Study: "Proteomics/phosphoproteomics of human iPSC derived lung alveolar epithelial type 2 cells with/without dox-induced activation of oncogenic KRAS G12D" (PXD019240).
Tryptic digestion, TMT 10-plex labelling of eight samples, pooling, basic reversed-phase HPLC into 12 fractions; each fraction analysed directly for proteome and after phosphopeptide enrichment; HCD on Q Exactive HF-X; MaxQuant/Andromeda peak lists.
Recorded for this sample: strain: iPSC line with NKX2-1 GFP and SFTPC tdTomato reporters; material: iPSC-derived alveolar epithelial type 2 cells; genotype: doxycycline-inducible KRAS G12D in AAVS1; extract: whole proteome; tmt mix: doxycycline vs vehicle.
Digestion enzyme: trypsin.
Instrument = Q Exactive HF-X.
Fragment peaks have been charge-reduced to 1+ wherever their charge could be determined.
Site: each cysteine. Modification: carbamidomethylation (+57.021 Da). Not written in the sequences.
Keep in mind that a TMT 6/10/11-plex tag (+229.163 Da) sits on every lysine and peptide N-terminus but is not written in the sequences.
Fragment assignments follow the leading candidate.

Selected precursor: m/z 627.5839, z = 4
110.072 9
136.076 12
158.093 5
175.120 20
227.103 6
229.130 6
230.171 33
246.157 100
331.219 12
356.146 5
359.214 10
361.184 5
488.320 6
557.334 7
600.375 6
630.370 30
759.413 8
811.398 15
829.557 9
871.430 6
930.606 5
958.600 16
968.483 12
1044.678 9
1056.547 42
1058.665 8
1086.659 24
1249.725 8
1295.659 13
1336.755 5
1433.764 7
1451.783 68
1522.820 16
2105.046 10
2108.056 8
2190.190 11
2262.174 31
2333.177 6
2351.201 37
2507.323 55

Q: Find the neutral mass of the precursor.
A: 2506.306 Da, i.e. (m/z − 1.00728) × 4.

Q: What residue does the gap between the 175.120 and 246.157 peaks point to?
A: They sit 71.037 apart, and that matches alanine (A) (residue mass 71.037).

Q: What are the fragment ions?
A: y1+ = 175.120, y2+ = 246.157, y3+ = 361.184, y5+ = 630.370, y6+ = 759.413, y9+ = 1056.547, b1+ = 359.214, b3+ = 829.557, b4+ = 958.600, b5+ = 1086.659, b6+ = 1249.725, b7+ = 1336.755, b8+ = 1451.783, b9+ = 1522.820, b15+ = 2262.174, y1-NH3+ = 158.093, y2-NH3+ = 229.130, y7-NH3+ = 871.430, y8-NH3+ = 968.483, b8-H2O+ = 1433.764, a1+ = 331.219, a4+ = 930.606, a5+ = 1058.665, precursor+ = 2507.323, internal-PE = 227.103, internal-PEE = 356.146, imm(Y) = 136.076, cleaved tag = 230.171

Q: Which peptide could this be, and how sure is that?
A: ELKEQYSDAPEEIRDAR, near certain